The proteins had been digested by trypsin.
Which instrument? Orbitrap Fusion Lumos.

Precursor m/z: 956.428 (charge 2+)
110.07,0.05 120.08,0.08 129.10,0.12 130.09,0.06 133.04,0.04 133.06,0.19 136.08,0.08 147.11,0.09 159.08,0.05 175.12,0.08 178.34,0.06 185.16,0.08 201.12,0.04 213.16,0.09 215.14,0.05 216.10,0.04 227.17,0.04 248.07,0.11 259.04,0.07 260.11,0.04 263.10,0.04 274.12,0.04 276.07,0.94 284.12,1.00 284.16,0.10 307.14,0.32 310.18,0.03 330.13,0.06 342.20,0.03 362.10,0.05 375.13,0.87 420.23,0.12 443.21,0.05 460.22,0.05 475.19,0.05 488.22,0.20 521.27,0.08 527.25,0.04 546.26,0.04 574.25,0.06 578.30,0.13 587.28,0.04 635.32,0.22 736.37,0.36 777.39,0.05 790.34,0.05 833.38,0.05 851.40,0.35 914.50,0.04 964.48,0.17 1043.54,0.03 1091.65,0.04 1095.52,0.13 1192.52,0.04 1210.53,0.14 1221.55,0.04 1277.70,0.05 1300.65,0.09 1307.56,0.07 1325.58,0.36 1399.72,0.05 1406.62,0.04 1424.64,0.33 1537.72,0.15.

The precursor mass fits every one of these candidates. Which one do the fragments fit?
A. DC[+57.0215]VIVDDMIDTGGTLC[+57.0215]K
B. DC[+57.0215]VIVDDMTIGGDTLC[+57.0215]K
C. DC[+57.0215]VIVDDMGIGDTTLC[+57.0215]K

Candidate A: DC[+57.0215]VIVDDMIDTGGTLC[+57.0215]K.

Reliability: confident, 99%
Peaks accounted for:
ion	m/z
y1 +K	147.11
y2 +C[+57.0215]	307.14
y3 +L	420.23
y4 +T	521.27
y5 +G	578.30
y6 +G	635.32
y7 +T	736.37
y8 +D	851.40
y9 +I	964.48
y10 +M	1095.52
y11 +D	1210.53
y12 +D	1325.58
y13 +V	1424.64
y14 +I	1537.72
b2 +DC[+57.0215]	276.07
b3 +V	375.13
b4 +I	488.22
y1-H2O	129.10
y1-NH3	130.09
y8-H2O	833.38
y11-H2O	1192.52
y12-H2O	1307.56
y13-H2O	1406.62
a2	248.07
a4	460.22
int TG	159.08
int VI-CO	185.16
int VI	213.16
int TL	215.14
int TGG	216.10
int C[+57.0215]V	260.11
int LC[+57.0215]	274.12
int VDD	330.13
int DDM	362.10
int IVDD	443.21
int DDMI	475.19
C(cam) immonium	133.04